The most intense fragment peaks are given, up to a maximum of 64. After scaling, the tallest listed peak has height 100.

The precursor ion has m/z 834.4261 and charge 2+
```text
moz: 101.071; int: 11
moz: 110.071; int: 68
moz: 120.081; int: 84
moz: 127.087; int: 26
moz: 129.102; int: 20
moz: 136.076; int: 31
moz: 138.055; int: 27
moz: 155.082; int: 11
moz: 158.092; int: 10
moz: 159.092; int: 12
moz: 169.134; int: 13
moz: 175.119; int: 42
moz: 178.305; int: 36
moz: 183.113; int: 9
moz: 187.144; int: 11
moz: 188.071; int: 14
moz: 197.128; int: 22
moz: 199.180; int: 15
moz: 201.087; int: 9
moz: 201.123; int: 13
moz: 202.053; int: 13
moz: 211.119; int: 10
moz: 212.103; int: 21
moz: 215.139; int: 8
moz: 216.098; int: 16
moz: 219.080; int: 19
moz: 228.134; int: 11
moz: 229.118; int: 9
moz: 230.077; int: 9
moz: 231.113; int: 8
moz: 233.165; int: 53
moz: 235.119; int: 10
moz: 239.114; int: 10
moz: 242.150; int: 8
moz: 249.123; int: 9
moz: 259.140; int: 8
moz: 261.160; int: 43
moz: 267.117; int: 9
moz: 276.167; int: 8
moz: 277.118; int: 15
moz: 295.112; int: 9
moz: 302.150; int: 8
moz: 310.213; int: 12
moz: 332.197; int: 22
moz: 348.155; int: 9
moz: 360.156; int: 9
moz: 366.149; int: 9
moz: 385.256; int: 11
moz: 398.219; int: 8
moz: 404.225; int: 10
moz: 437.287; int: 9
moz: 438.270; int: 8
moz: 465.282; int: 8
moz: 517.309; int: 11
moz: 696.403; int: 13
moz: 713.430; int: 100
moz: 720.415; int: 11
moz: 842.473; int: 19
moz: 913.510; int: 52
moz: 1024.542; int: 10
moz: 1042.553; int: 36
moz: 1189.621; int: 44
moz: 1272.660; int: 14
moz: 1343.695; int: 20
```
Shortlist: {"FLAM[Oxidation]FEAEPVLQTR": "99%"}
PTMs: oxidation on M4; Chemical formula: C76H118N18O22S; Monoisotopic mass: 1666.8389 Da; Precursor mass error: -0.7 ppm; Share of listed intensity explained: 61%; Backbone bonds with an ion: 11 of 13; From protein: Globin domain-containing protein (O3P69_006934, A0AAW0U1K1); Species: Scylla paramamosain; Precursor neutral mass: 1666.838 Da; Peptide ends: one end was not made by the enzyme; Order not shown by the fragments: F1-L2, P9-V10
Peak assignments: 175.119 is y1, 276.167 is y2, 404.225 is y3, 517.309 is y4, 713.430 is y6, 842.473 is y7, 913.510 is y8, 1042.553 is y9, 1189.621 is y10, 261.160 is b2, 332.197 is b3, 158.092 is y1-NH3, 259.140 is y2-NH3, 696.403 is y6-NH3, 1024.542 is y9-H2O, 1272.660 is y11-CH4SO, 1343.695 is y12-CH4SO, 233.165 is a2, 169.134 is internal PV-CO, 197.128 is internal PV, 201.087 is internal EA, 219.080 is internal AM[Oxidation], 242.150 is internal LQ, 249.123 is internal FE-CO, 267.117 is internal M[Oxidation]F-CO, 277.118 is internal FE, 295.112 is internal M[Oxidation]F, 310.213 is internal PVL, 348.155 is internal FEA, 366.149 is internal AM[Oxidation]F, 438.270 is internal PVLQ, 101.071 is Q immonium, 120.081 is F immonium

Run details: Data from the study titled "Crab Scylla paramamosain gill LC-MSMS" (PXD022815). The sample derives from Scylla paramamosain. Protease used: trypsin. The peptide ions were fragmented by HCD; the mass spectrometer was Orbitrap Fusion Lumos.